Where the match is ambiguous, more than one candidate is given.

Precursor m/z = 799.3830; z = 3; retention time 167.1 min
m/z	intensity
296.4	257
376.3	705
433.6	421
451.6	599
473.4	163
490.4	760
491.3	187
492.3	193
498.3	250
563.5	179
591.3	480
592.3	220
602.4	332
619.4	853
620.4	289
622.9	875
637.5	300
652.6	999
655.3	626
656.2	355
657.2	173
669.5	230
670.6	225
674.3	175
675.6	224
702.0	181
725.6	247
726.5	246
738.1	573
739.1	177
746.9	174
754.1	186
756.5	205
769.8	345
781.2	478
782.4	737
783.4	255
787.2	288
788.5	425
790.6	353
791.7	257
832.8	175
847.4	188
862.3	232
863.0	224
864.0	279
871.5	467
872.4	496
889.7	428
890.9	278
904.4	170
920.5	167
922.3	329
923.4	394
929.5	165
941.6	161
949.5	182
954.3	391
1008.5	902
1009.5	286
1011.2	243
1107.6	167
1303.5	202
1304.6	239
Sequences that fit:
1) YAGESFPGIYDAMFDIENK[TMT6plex] | 0.90
Elemental formula: C107[13C]4H159N22[15N]O34S; Calculated monoisotopic mass: 2395.1245 Da; Intensity explained: 33%; Cleavages seen: 9 of 18; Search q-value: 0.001; Protein match: N-acetylated-alpha-linked acidic dipeptidase 2 (Naalad2, Q9CZR2); Position in protein: 690-708; Measured neutral mass: 2395.127 Da; Order not fixed by the main ion series: Y1-F6, P7-I9, Y10-A12
Peak assignments:
y1 376.3
y2 490.4
y2 isotope 491.3
y7++ 563.5
y3 619.4
y3 isotope 620.4
b6 655.3
b6 isotope 656.2
b13++ 702.0
y10++ 738.1
b15++ 832.8
y5 847.4
y13++ 871.5
b16++ 889.7
b9-H2O 904.4
b9 922.3
b17++ 954.3
b18++ 1011.2
y7-H2O 1107.6

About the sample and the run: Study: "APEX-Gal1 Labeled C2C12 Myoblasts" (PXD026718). The sample derives from Mus musculus. Recorded for this sample: strain: C2C12; material: myoblast cells; treatment: APEX-galectin-1 proximity labeling; extract: streptavidin enrichment of biotinylated proteins. Digest: trypsin. Measured on Orbitrap Fusion (CID). MS2 resolution: low (0.5 m/z tolerance).